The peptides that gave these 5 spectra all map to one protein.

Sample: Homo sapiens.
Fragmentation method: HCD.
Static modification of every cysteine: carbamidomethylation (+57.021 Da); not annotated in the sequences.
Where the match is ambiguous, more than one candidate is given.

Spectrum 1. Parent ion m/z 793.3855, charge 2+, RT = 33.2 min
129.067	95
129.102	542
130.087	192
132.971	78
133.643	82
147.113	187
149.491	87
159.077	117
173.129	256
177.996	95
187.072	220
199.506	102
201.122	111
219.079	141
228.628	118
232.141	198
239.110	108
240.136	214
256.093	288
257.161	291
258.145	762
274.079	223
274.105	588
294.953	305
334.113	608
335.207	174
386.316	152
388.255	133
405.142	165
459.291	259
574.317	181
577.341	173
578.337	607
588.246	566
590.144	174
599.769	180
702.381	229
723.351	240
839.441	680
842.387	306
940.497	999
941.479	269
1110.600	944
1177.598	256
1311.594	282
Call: GESMAGLTHQDALQK
How sure: 99%
Also possible: -
Explained peaks: 129.067 -> internal-AG; 129.102 -> y1-H2O; 130.087 -> y1-NH3; 147.113 -> y1; 159.077 -> a2; 187.072 -> b2; 219.079 -> internal-SM; 256.093 -> b3-H2O; 257.161 -> y2-H2O; 258.145 -> y2-NH3; 274.105 -> b3; 388.255 -> y3; 405.142 -> b4; 459.291 -> y4; 574.317 -> y5; 599.769 -> b12^2; 702.381 -> y6; 839.441 -> y7; 940.497 -> y8; 1110.600 -> y10; 1311.594 -> b13

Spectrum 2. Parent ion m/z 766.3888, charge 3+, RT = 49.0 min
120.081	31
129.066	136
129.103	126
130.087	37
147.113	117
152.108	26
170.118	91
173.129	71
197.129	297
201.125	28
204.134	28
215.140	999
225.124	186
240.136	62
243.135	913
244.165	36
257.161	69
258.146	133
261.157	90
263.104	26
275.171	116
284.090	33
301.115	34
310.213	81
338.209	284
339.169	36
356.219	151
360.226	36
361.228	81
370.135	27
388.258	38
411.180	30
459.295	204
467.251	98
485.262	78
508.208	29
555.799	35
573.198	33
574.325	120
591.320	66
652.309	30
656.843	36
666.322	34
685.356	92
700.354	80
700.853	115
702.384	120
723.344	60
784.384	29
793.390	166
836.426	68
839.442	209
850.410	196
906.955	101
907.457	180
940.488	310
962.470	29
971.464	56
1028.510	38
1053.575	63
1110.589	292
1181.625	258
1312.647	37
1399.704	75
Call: EILELNGESMAGLTHQDALQK
How sure: 99%
Also possible: -
Explained peaks: 129.066 -> internal-AG; 129.103 -> y1-H2O; 130.087 -> y1-NH3; 147.113 -> y1; 215.140 -> a2; 225.124 -> b2-H2O; 243.135 -> b2; 257.161 -> y2-H2O; 258.146 -> y2-NH3; 275.171 -> y2; 301.115 -> internal-NGE; 338.209 -> b3-H2O; 356.219 -> b3; 388.258 -> y3; 459.295 -> y4; 467.251 -> b4-H2O; 485.262 -> b4; 555.799 -> y10^2; 574.325 -> y5; 591.320 -> y11^2; 656.843 -> y12^2; 685.356 -> y6-NH3; 700.354 -> y13^2; 700.853 -> y13^2+i; 702.384 -> y6; 784.384 -> y15-H2O^2; 793.390 -> y15^2; 839.442 -> y7; 850.410 -> y16^2; 906.955 -> y17^2; 907.457 -> y17^2+i; 940.488 -> y8; 962.470 -> y18-H2O^2; 971.464 -> y18^2; 1053.575 -> y9; 1110.589 -> y10; 1181.625 -> y11; 1399.704 -> y13

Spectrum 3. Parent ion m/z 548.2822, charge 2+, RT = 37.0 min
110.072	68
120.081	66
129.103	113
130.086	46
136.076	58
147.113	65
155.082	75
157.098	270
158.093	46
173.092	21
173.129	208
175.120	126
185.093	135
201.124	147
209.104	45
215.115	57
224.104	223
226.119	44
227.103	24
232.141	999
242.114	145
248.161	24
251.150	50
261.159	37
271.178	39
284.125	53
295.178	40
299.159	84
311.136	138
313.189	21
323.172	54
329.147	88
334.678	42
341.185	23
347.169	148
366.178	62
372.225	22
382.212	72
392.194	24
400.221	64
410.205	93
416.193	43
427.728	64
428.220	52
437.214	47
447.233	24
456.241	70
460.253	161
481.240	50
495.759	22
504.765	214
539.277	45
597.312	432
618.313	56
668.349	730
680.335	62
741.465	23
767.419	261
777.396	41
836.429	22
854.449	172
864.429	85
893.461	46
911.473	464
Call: SPGSVAHLDGR
How sure: 99%
Also possible: -
Explained peaks: 110.072 -> Imm-H; 155.082 -> internal-PG; 157.098 -> a2; 158.093 -> y1-NH3; 175.120 -> y1; 185.093 -> b2; 209.104 -> internal-AH; 215.115 -> y2-NH3; 224.104 -> b3-H2O; 232.141 -> y2; 242.114 -> b3; 251.150 -> internal-HL; 299.159 -> y5^2; 311.136 -> b4-H2O; 329.147 -> b4; 334.678 -> y6^2; 341.185 -> internal-PGSV; 347.169 -> y3; 366.178 -> internal-HLD; 400.221 -> a5; 410.205 -> b5-H2O; 427.728 -> y8^2; 428.220 -> b5; 437.214 -> internal-AHLD; 447.233 -> y9-H2O^2; 456.241 -> y9^2; 460.253 -> y4; 481.240 -> b6-H2O; 495.759 -> y10-H2O^2; 504.765 -> y10^2; 539.277 -> p-H2O^2; 597.312 -> y5; 668.349 -> y6; 767.419 -> y7; 836.429 -> a9; 854.449 -> y8; 864.429 -> b9; 893.461 -> y9-H2O; 911.473 -> y9

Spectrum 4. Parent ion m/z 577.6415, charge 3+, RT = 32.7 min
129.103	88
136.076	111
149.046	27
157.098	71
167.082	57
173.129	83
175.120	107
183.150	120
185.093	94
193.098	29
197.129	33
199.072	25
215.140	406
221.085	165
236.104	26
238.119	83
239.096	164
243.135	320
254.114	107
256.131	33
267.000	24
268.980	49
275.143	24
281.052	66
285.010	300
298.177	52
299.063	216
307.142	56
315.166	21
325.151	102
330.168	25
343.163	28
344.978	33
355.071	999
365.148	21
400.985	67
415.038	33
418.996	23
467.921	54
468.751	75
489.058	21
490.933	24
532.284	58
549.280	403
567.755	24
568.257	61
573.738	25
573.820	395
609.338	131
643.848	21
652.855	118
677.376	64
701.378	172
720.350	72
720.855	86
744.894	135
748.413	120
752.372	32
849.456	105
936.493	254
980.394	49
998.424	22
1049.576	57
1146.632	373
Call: LESPSAPISTAKPNYR
How sure: 99%
Also possible: -
Explained peaks: 136.076 -> Imm-Y; 157.098 -> internal-SP-CO; 167.082 -> internal-SP-H2O; 175.120 -> y1; 185.093 -> internal-SP; 215.140 -> a2; 238.119 -> internal-PSA-H2O; 243.135 -> b2; 256.131 -> internal-PSA; 275.143 -> y4^2; 298.177 -> internal-PIS; 330.168 -> b3; 343.163 -> internal-SPSA; 467.921 -> y13^3; 468.751 -> y8^2; 549.280 -> y4; 573.820 -> y10^2; 609.338 -> y11^2; 643.848 -> y12-H2O^2; 652.855 -> y12^2; 677.376 -> y5; 701.378 -> y13^2; 744.894 -> y14^2; 748.413 -> y6; 849.456 -> y7; 936.493 -> y8; 1049.576 -> y9; 1146.632 -> y10

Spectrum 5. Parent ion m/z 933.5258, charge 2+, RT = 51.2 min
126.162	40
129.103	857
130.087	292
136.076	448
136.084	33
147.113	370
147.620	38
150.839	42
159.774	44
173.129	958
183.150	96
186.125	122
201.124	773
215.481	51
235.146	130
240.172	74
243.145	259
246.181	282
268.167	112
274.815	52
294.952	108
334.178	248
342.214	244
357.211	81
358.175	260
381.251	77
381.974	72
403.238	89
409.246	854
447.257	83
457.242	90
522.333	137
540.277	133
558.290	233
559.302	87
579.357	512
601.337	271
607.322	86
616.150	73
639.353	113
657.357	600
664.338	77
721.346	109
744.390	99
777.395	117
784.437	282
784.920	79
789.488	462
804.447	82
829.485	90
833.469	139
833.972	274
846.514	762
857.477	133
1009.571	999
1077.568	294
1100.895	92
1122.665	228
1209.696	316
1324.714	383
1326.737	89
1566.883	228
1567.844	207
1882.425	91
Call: SIVGGKDSIYGPIGIYVK
How sure: 99%
Also possible: -
Explained peaks: 129.103 -> y1-H2O; 130.087 -> y1-NH3; 136.076 -> Imm-Y; 147.113 -> y1; 173.129 -> a2; 186.125 -> internal-GK; 201.124 -> b2; 243.145 -> internal-GGK; 246.181 -> y2; 268.167 -> internal-GPI; 334.178 -> internal-IYG; 342.214 -> internal-VGGK; 357.211 -> b4; 358.175 -> internal-GGKD; 381.251 -> internal-PIGI; 409.246 -> y3; 522.333 -> y4; 579.357 -> y5; 639.353 -> b7-H2O; 657.357 -> b7; 664.338 -> b14-NH3^2; 744.390 -> b8; 789.488 -> y7; 829.485 -> y8-NH3; 833.469 -> y16^2; 833.972 -> y16^2+i; 846.514 -> y8; 857.477 -> b9; 1009.571 -> y9; 1077.568 -> b11; 1122.665 -> y10; 1209.696 -> y11; 1324.714 -> y12; 1566.883 -> y15

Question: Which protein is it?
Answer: Pro-interleukin-16 (IL16, Q14005).

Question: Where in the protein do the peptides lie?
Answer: SIVGGKDSIYGPIGIYVK (230-247), EILELNGESMAGLTHQDALQK (266-286), GESMAGLTHQDALQK (272-286), LESPSAPISTAKPNYR (336-351), SPGSVAHLDGR (388-398).

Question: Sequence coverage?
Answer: Covered residues: 66/1332 (5%).